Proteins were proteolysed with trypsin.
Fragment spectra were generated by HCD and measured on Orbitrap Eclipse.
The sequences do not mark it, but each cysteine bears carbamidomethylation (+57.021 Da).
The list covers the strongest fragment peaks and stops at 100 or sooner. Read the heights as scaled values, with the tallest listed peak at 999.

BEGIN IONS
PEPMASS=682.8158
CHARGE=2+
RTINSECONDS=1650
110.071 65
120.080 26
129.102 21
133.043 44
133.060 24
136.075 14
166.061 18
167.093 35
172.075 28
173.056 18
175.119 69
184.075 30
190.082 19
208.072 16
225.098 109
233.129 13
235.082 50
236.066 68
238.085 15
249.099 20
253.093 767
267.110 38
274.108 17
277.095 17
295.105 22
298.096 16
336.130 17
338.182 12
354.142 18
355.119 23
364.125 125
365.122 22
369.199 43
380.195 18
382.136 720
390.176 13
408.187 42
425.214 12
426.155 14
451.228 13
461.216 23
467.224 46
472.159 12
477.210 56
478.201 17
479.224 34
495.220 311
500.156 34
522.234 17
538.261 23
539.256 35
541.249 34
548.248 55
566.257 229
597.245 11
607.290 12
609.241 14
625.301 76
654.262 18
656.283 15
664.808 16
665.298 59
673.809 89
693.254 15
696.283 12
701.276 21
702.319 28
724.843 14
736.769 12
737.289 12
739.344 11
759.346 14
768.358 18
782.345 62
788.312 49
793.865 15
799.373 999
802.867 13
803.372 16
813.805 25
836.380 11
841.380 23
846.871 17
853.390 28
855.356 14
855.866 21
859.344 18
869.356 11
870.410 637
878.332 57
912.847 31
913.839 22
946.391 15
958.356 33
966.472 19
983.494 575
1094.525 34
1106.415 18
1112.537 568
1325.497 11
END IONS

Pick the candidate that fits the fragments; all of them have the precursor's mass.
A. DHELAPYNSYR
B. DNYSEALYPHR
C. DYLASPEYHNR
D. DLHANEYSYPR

A, i.e. DHELAPYNSYR. For the b and y ions, the match counts are 14 for A, 2 for B, 3 for C and 2 for D.

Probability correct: 0.99
Fragment ions:
mz,ion
799.373,y6
253.093,b2
382.136,b3
870.410,y7
983.494,y8
1112.537,y9
495.220,b4
566.257,b5
364.125,b3-H2O
225.098,a2
673.809,precursor-H2O++
625.301,y10++
175.119,y1
110.071,immonium H
782.345,y6-NH3
477.210,b4-H2O
548.248,b5-H2O
235.082,b2-H2O
467.224,a4
408.187,y3-NH3
267.110,HE internal
539.256,y4
1094.525,y9-H2O
702.319,y5
853.390,y7-NH3
538.261,a5
249.099,HE-H2O internal
966.472,y8-NH3
380.195,HEL internal
354.142,a3
522.234,y4-NH3
136.075,immonium Y
451.228,HELA internal
425.214,y3
338.182,y2